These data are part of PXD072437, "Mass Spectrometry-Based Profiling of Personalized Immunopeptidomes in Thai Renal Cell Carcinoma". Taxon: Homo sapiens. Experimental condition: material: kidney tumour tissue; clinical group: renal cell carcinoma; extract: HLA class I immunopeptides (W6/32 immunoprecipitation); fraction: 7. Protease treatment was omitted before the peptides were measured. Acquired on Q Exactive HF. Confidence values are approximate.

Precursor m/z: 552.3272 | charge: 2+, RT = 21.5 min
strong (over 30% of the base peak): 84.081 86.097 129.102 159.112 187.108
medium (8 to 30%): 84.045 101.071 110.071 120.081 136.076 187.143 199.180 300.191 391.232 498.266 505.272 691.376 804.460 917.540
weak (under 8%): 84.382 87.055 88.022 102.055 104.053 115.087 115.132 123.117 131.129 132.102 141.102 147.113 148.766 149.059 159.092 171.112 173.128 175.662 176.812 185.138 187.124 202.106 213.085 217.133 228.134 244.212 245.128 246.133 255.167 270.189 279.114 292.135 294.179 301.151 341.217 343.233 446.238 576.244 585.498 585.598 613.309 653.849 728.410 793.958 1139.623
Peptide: SVLISVNPFK
How sure: secure, 99%
Modified residues: none; Chemical formula: C52H86N12O14; Calculated mass: 1102.6386 Da; Intensity explained: 60%; Bond coverage: 7 of 9; Observed mass: 1102.640 Da
Fragment ions: 84.08 -> immonium K-17 | 86.10 -> immonium L/I | 87.06 -> immonium N | 120.08 -> immonium F | 129.10 -> y1-18 | 147.11 -> y1 | 159.11 -> a2 | 187.11 -> b2 | 217.13 -> int PF-28 | 245.13 -> int PF | 294.18 -> y2 | 300.19 -> b3 | 301.15 -> int SVN | 391.23 -> y3 | 505.27 -> y4 | 691.38 -> y6 | 804.46 -> y7 | 917.54 -> y8